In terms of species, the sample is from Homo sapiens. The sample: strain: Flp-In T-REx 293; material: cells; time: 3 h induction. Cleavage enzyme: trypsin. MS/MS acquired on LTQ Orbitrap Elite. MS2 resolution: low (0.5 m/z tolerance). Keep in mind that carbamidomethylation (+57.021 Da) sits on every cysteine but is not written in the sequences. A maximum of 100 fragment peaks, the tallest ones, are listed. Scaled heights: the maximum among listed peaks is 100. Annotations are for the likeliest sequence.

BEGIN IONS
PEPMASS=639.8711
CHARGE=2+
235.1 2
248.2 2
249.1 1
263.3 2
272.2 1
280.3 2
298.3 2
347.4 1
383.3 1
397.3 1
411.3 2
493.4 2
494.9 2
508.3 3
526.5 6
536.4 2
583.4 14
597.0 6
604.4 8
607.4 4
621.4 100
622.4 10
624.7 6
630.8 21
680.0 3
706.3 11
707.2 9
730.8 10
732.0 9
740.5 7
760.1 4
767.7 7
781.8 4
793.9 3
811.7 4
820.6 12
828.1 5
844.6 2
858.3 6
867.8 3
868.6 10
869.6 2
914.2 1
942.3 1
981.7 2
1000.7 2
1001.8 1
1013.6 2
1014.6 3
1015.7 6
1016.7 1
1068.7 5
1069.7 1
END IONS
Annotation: 411.3 [b4] | 536.4 [y5] | 583.4 [y12²⁺] | 630.8 [prec-H2O²⁺] | 740.5 [y7] | 811.7 [y8] | 868.6 [y9] | 869.6 [y9 13C] | 1015.7 [b11] | 1016.7 [b11 13C] | 1068.7 [y11] | 1069.7 [y11 13C]
Candidate: LPSLGAGFSQGLK[+4.0251] (very strong)
Chemical formula: C58H91[2H]4N15O17 | Calculated mass: 1277.7281 Da | Error: -0.4 ppm | Intensity explained: 22% | Bonds covered: 7 of 12 | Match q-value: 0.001 | Measured neutral mass: 1277.728 Da | Stretches of unproven order: S3-L4, G7-F8, S9-G11, L12-K13